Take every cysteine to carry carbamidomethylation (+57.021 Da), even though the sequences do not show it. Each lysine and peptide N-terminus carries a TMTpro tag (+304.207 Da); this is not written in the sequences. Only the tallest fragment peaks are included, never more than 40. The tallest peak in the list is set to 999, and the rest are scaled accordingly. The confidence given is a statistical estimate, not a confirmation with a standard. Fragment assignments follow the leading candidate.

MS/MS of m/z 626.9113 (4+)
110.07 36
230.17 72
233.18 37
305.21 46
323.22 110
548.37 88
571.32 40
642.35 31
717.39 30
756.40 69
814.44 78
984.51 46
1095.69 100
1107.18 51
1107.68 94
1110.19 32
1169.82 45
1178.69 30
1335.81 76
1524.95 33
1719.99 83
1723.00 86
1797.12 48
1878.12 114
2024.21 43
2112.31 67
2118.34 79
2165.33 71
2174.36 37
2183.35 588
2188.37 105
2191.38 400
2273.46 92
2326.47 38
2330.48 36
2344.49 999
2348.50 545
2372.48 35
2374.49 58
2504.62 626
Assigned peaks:
2504.62  parent
548.37  y2
1335.81  y6
305.21  tag ion
1169.82  b2
1524.95  b5
Interpretation: KKPEEKPK - probable
Mods: only the fixed ones
Calculated monoisotopic mass: 2503.6169 Da
Precursor error: -0.3 ppm
Intensity explained: 17%
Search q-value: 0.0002
Order taken from the database: K1-K2, P3-E5, P7-K8

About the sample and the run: The material is from Rattus norvegicus. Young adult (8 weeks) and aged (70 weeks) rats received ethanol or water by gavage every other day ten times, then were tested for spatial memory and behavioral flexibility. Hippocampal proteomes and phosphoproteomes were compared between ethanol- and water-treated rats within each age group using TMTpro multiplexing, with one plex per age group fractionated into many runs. Conditions of this sample: material: hippocampus; time: aged (70 weeks old at start); tmt mix: ethanol gavage and water gavage rats; fraction: 21. Digestion of the proteins employed trypsin. Tandem mass spectra were obtained on Q Exactive HF.